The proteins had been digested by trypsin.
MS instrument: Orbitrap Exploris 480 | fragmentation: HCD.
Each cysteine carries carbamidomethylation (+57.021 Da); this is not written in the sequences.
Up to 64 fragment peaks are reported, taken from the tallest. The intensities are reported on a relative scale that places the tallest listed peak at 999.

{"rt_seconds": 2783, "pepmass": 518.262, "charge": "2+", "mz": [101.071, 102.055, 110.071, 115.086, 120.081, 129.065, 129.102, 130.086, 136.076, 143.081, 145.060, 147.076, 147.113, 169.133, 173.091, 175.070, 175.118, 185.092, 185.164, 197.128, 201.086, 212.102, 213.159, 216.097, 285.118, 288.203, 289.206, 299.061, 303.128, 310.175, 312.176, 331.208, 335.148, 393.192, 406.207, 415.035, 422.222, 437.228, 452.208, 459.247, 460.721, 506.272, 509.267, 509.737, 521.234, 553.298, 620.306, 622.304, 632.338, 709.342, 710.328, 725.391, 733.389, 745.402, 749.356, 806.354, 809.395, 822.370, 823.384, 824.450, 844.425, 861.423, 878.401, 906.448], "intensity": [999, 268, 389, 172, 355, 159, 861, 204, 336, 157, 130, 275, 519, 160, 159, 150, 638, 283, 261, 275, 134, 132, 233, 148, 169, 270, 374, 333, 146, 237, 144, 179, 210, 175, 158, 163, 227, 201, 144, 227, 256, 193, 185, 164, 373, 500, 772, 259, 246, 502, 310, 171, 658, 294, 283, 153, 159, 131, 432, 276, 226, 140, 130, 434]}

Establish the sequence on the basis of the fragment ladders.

Precursor record: m/z 518.262 | charge 2+ | neutral mass 1034.509 Da.

Reading the y ions from the C-terminus, with water plus a proton (19.018) as the start:
y1 147.113: +128.095 = K
y3 406.207: +259.094 = tentatively C(+57.02) + V, or M + Q, order unknown
y4 521.234: +115.027 = D
y5 620.306: +99.072 = V
y6 733.389: +113.083 = L/I
Final y -> MH+: 302.13 = a stretch of undetermined residues

b ladder, starting at 1.007 for a proton, read from the N-terminus:
b2 175.070: +174.063 = tentatively S + S
b3 303.128: +128.058 = Q

Partial sequence: (174.063 Da)QLVD(259.094 Da)K. Any L could be I.

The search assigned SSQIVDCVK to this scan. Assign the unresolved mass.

SS accounts for the 174.063 gap (calc. 174.064).
C[+57.0215]V accounts for the 259.094 gap (calc. 259.099).
Peptide mass: 1034.507 Da (calculated).

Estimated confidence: 99%
Assigned peaks:
101.071  immonium Q
129.102  y1-H2O
130.086  y1-NH3
147.076  a2
147.113  y1
175.070  b2
285.118  b3-H2O
303.128  b3
406.207  y3
422.222  y7-H2O^2
509.737  precursor-NH3^2
521.234  y4
620.306  y5
733.389  y6
844.425  y7-NH3
Likely interfering peptide: ASENELSMR (2+), giving y1 175.118, y3 393.192, y4 506.272, y6 749.356, y7 878.401